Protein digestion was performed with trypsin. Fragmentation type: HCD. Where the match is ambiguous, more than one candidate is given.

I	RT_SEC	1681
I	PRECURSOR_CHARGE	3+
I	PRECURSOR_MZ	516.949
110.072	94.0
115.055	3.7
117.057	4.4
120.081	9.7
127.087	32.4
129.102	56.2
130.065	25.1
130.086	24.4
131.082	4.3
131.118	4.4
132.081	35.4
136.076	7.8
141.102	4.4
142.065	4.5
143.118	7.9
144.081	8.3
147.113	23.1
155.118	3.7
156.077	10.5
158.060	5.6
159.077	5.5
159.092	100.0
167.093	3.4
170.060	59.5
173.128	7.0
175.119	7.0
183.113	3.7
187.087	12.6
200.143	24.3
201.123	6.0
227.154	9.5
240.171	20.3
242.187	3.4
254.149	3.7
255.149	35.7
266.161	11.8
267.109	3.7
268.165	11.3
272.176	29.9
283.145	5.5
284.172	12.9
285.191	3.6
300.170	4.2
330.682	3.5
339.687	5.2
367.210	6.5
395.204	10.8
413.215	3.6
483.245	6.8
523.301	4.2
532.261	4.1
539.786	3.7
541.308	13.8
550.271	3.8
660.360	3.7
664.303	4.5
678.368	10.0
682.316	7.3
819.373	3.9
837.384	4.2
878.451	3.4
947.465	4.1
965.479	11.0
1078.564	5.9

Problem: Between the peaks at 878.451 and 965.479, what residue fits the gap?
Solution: Subtraction gives 87.028, which matches the residue mass of serine (S) (87.032).

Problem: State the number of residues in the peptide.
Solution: Residues: 13.

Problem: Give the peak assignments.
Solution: 147.113 = y1 | 284.172 = y2 | 541.308 = y5 | 678.368 = y6 | 339.687 = y6 2+ | 878.451 = y8 | 965.479 = y9 | 483.245 = y9 2+ | 1078.564 = y10 | 539.786 = y10 2+ | 300.170 = b2 | 129.102 = y1-H2O | 130.086 = y1-NH3 | 266.161 = y2-H2O | 523.301 = y5-H2O | 660.360 = y6-H2O | 330.682 = y6-H2O 2+ | 395.204 = y7-H2O 2+ | 947.465 = y9-H2O | 272.176 = a2 | 131.082 = int SA-CO | 159.077 = int SA | 173.128 = int LS-CO | 183.113 = int LS-H2O | 201.123 = int LS | 267.109 = int EH | 285.191 = int LK(carb) | 110.072 = immonium H | 159.092 = immonium W

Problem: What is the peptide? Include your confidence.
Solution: WLK(carb)LSAEHGSLHK (prob. 0.90)

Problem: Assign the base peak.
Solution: The ion immonium W accounts for m/z 159.092: the immonium ion of tryptophan.